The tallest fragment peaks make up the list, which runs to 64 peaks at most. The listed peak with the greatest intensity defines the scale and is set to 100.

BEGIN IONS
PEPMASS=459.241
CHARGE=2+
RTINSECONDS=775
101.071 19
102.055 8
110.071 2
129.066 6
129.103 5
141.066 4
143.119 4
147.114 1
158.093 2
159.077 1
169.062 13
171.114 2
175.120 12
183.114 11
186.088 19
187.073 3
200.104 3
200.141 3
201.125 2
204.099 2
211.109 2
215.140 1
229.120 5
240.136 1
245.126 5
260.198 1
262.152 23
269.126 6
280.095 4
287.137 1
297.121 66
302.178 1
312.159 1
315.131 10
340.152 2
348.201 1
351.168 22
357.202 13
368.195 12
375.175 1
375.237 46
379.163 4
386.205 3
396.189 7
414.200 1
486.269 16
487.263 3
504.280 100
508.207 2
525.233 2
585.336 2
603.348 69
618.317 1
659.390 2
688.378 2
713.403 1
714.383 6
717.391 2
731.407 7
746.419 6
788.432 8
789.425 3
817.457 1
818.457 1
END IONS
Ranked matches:
  EGQVELSR (0.99)
Formula: C37H64N12O15
Calculated monoisotopic mass: 916.4614 Da
Intensity explained: 81%
Backbone bonds with an ion: 7 of 7
Measured neutral mass: 916.467 Da
Order taken from the database: none
Annotated peaks:
ion	m/z
Q immonium	101.07
a1	102.06
y1-NH3	158.09
a2	159.08
b2-H2O	169.06
y1	175.12
internal LS-H2O	183.11
internal GQ	186.09
b2	187.07
internal LS	201.13
internal VE-H2O	211.11
internal VE	229.12
y2-NH3	245.13
y2	262.15
a3	287.14
b3-H2O	297.12
y5^2	302.18
b3	315.13
y6-H2O^2	357.20
y3	375.24
y7-NH3^2	386.21
b4-H2O	396.19
b4	414.20
y4-H2O	486.27
y4	504.28
b5-H2O	525.23
y5-H2O	585.34
y5	603.35
y6-H2O	713.40
y6-NH3	714.38
y6	731.41
y7	788.43

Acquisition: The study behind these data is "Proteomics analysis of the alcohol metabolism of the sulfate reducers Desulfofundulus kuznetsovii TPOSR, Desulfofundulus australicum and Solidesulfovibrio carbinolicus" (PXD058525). Experimental condition: material: cells; genotype: wild type; treatment: electron donor: methanol; dose: 20 mM; medium: sulfate basal medium with cobalt and vitamin B12; time: mid-exponential phase. Enzyme used for proteolysis: trypsin. Note that the data were acquired on Orbitrap Exploris 480 with HCD fragmentation.